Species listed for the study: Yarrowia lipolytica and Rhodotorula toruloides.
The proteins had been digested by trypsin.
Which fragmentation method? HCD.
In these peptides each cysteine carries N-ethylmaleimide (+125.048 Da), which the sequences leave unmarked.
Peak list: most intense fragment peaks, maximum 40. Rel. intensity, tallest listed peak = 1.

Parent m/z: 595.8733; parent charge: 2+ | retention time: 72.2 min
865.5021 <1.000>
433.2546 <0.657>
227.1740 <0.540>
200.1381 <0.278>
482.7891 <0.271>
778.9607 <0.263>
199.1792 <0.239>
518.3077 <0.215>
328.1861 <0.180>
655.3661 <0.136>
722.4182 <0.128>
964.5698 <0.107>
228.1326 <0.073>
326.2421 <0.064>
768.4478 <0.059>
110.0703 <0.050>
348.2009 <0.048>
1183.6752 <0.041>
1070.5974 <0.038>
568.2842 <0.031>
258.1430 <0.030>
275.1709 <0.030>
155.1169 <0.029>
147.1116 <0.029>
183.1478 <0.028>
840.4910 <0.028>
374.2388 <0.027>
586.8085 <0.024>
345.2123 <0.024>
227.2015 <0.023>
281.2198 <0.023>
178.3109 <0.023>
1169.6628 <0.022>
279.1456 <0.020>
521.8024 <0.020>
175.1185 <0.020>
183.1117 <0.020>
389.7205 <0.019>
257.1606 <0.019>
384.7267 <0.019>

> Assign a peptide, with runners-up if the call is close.
LLVPIHPFVR, almost certain

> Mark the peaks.
mz,ion
110.0703,H immonium
175.1185,y1+
199.1792,a2+
227.1740,b2+
257.1606,y2-NH3+
326.2421,b3+
328.1861,y5++
348.2009,internal PIH
384.7267,y6++
433.2546,y7++
482.7891,y8++
518.3077,y4+
655.3661,y5+
768.4478,y6+
865.5021,y7+
964.5698,y8+

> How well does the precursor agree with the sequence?
The error is -1.3 ppm, given a calculated m/z of 595.8741.

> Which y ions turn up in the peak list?
y1, y4, y5, y6, y7 and y8.

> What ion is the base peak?
At m/z 865.5021: y7+, corresponding to the last 7 residues (PIHPFVR), charge 1+.

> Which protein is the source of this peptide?
Putative ribosomal protein L6 (FGENESH: predicted gene_13.170, A0A0K3CLE7, Rhodotorula toruloides), residues 80 to 89; it is shared, with other genes numbering 2.